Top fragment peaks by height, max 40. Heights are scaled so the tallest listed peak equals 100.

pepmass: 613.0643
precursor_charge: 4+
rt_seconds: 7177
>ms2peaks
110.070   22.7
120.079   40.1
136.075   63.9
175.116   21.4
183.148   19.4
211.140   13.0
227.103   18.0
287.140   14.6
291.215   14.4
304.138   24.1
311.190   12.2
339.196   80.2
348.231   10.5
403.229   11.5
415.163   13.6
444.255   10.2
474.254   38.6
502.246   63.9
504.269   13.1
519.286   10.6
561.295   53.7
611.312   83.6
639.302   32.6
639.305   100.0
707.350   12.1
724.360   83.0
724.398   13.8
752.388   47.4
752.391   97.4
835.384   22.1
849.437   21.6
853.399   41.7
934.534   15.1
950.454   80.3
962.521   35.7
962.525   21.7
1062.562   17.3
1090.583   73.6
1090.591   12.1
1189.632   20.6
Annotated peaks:
175.12: y1+
403.23: y3+
504.27: y4+
561.30: y5+
724.36: y6+
853.40: y7+
950.45: y8+
339.20: b2+
502.25: b3+
639.31: b4+
752.39: b5+
849.44: b6+
962.53: b7+
1090.59: b8+
1189.63: b9+
287.14: y2-NH3+
835.38: y7-H2O+
311.19: a2+
474.25: a3+
611.31: a4+
724.40: a5+
934.53: a7+
227.10: internal PE
110.07: immonium H
120.08: immonium F
136.08: immonium Y
Candidate sequences:
1) (+144.10)-GHYHLPIQVYFPEYGTVER, probability 0.99
Calculated monoisotopic mass: 2448.2348 Da | Mass error: -2.7 ppm | Bond coverage: 15 of 18 | From protein: Adenosine 5'-phosphosulfate reductase (cysH, A0A2W1KFD8) | Residues: 72-90 | Organism: Acidithiobacillus ferrooxidans

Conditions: The biological material was derived from Acidithiobacillus ferrooxidans ATCC 53993. Conditions of this sample: strain: ATCC 53993; material: cells; itraq mix: control (114), adapted to 100 mM CdSO4 (115), 60 min shock in 75 mM CdSO4 (116). Digestion protease: trypsin. Run on TripleTOF 5600.